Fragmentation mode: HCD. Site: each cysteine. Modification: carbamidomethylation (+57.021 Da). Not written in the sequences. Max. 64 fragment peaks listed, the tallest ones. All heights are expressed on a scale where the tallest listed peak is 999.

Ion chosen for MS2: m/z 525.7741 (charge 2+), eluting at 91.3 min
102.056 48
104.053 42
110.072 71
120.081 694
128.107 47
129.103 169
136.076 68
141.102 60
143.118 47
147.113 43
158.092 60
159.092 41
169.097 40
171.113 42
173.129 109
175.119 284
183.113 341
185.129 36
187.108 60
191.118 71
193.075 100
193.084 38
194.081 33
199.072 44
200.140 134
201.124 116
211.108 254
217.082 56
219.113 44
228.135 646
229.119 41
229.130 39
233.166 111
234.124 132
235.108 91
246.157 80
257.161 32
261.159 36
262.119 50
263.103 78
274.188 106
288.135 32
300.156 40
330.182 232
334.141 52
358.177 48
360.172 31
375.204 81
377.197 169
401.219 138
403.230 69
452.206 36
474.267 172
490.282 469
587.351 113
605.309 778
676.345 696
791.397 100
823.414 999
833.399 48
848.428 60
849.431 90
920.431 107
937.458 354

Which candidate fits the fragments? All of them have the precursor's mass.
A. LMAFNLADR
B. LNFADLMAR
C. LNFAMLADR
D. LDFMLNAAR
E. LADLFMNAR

B fits best. Tally of matched b and y ions: 3 for A, 10 for B, 8 for C, 4 for D and 5 for E.

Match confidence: secure
Annotation:
104.053 → immonium M
120.081 → immonium F
158.092 → y1-NH3+
175.119 → y1+
191.118 → FA-CO internal
200.140 → a2+
201.124 → DL-CO internal
211.108 → b2-NH3+
219.113 → FA internal
228.135 → b2+
229.119 → DL internal
229.130 → y2-NH3+
234.124 → NF-CO internal
246.157 → y2+
262.119 → NF internal
300.156 → ADL internal
334.141 → FAD internal
358.177 → b3-NH3+
360.172 → y3-NH3+
375.204 → b3+
377.197 → y3+
490.282 → y4+
605.309 → y5+
676.345 → y6+
823.414 → y7+
920.431 → y8-NH3+
937.458 → y8+